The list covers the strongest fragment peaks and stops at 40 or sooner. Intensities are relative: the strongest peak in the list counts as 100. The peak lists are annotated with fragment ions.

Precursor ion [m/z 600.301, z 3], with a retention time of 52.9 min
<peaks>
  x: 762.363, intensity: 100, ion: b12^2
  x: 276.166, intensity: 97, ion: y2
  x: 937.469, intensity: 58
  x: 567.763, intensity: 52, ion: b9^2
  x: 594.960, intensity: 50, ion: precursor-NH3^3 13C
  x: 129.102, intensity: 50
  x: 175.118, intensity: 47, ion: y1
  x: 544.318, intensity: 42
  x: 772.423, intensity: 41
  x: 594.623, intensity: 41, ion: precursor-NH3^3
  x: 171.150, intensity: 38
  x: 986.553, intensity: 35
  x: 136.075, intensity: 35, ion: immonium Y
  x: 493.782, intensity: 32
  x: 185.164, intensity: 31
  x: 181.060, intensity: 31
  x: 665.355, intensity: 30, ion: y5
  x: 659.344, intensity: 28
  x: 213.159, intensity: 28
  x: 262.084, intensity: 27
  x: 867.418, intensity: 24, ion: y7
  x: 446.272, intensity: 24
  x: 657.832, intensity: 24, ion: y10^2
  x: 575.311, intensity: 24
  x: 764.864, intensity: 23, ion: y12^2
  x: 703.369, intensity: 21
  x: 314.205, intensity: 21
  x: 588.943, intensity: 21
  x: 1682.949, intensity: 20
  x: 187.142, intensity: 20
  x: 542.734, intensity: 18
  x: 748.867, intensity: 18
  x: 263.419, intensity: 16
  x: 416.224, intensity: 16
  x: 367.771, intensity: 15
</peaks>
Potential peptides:
#1 NRVDRYQSDLFETR | probable, 90%
PTMs: none
Theoretical neutral mass: 1797.8758 Da
Intensity explained: 44%
Bond coverage: 6 of 13
Species: Bacillus atrophaeus
Measured neutral mass: 1797.881 Da
Stretches of unproven order: N1-R2, V3-D4, R5-Q7, S8-D9, L10-E12
Another precursor seems to contribute: IVTLLDKPSGR (2+, m/z 599.86): 213.159 b2, 314.205 b3, 416.224 y4, 544.318 y5, 659.344 y6, 772.423 y7, 986.553 y9

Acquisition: In terms of species, the sample is from Bacillus atrophaeus ATCC 9372. Conditions of this sample: strain: ATCC 9372; material: spores; extract: SDS-PAGE single band, trypsin digest. The proteins were cleaved with trypsin. For these measurements the instrument was Q Exactive HF.